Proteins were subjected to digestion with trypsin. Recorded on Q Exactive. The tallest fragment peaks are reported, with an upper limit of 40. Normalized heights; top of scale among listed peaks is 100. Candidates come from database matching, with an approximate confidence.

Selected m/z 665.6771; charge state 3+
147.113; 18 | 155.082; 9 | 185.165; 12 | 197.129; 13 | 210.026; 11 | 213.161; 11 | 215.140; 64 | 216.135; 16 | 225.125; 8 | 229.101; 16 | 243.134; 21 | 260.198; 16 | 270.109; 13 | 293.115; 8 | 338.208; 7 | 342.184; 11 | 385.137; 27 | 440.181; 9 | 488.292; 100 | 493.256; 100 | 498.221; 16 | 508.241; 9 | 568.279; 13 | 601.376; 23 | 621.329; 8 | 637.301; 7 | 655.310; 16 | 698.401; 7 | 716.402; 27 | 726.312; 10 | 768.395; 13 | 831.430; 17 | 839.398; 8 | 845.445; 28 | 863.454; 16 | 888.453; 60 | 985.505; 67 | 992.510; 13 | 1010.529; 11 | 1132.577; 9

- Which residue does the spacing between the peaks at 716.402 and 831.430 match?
  gap=115.028; residue=aspartate (D); residue mass=115.027

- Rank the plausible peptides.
  ELLSKYEFPGDDIPMIK (very high)

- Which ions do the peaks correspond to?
  147.11 [y1], 260.20 [y2], 488.29 [y4], 601.38 [y5], 716.40 [y6], 831.43 [y7], 888.45 [y8], 985.51 [y9], 493.26 [y9++], 1132.58 [y10], 243.13 [b2], 863.45 [b7], 1010.53 [b8], 225.13 [b2-H2O], 338.21 [b3-H2O], 845.45 [b7-H2O], 992.51 [b8-H2O], 215.14 [a2], 155.08 [int PG], 216.14 [int SK], 229.10 [int PM], 270.11 [int PGD], 293.12 [int YE], 342.18 [int IPM], 385.14 [int PGDD], 440.18 [int YEF], 498.22 [int PGDDI], 508.24 [int SKYE], 568.28 [int KYEF]

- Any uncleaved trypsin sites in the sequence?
  1 found, after K5.

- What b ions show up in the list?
  b2, b7 and b8.

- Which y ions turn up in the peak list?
  y1, y2, y4, y5, y6, y7, y8, y9 and y10.

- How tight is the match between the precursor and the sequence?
  Error +1.2 ppm vs. calculated m/z 665.6763.